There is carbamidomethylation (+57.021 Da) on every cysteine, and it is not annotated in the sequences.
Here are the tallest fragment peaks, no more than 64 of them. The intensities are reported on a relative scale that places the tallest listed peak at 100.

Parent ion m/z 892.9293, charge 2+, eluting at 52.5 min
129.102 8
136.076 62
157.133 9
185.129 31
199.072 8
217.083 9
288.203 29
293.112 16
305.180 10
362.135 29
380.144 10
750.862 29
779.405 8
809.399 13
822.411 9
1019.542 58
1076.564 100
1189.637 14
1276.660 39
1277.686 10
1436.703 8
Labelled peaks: [(1076.564, "y10"), (136.076, "Y immonium"), (1019.542, "y9"), (1276.660, "y12"), (362.135, "b3-H2O"), (293.112, "int(YE)"), (1189.637, "y11"), (809.399, "y7"), (305.180, "y3"), (380.144, "b3"), (217.083, "b2"), (199.072, "b2-H2O"), (129.102, "y1-H2O")]
Rank 1: ESYESLGPLFEDISAK (confidence 0.99)
Chemical formula: C80H121N17O29
Theoretical neutral mass: 1783.8516 Da
Mass error: -4.2 ppm
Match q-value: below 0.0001
Protein: 6-phosphogluconate dehydrogenase, decarboxylating (RAM_02020, A0A9R0NQT7)
Species: Amycolatopsis mediterranei

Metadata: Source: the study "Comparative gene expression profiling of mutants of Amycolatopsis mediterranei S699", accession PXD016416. Sample source (organism): Amycolatopsis mediterranei S699. Conditions of this sample: material: cells. Peptides were produced with trypsin as the protease. Measurements were performed with Q Exactive as the instrument.